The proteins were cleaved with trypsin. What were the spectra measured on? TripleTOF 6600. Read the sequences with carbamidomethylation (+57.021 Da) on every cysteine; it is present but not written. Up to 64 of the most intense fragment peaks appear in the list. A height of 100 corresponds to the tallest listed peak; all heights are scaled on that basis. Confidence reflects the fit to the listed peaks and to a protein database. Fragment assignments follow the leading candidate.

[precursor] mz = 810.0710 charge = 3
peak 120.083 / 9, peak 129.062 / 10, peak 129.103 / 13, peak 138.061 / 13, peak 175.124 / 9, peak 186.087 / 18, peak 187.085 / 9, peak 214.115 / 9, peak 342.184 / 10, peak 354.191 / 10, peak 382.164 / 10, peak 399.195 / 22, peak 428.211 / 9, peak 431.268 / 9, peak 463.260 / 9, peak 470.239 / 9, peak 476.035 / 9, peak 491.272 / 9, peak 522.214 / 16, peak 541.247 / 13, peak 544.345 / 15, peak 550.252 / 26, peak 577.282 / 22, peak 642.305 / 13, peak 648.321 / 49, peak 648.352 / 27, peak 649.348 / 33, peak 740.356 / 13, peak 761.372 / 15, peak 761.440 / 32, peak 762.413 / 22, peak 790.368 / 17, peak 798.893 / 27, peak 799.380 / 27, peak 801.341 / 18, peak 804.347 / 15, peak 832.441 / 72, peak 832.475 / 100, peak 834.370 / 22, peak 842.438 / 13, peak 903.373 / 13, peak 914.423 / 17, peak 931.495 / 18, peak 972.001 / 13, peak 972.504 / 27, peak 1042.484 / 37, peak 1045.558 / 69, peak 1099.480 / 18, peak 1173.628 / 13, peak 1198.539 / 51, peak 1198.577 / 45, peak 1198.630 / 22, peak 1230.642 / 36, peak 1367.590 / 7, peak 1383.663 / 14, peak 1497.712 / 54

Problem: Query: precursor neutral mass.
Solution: The calculation (m/z − 1.00728) × 3 returns 2427.191 Da.

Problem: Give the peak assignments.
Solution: y1 +R (175.124) | y5 (577.282) | y6 +A (648.321) | y7 +I (761.440) | y8 +A (832.441) | y9 +V (931.495) | y10 +N (1045.558) | y11 +Q (1173.628) | y12 +G (1230.642) | b7 (801.341) | b8 +L (914.423) | b9 +Q (1042.484) | b10 +G (1099.480) | b10(2+) (550.252) | b11 +V (1198.577) | b13 +GQ (1383.663) | b14 +N (1497.712) | b15(2+) +V (798.893) | b16(2+) +A (834.370) | b10-18(2+) (541.247) | b14-18(2+) (740.356) | b15-17(2+) (790.368) | internal QG (186.087) | internal QNV (342.184) | internal VGQN (399.195) | internal GELQ (428.211) | imm(F) (120.083)

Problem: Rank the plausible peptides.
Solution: CLFGHGELQGVGQNVAIASSVER
Posterior probability: 99%

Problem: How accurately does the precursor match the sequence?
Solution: Calc. m/z 810.0728, error -2.2 ppm.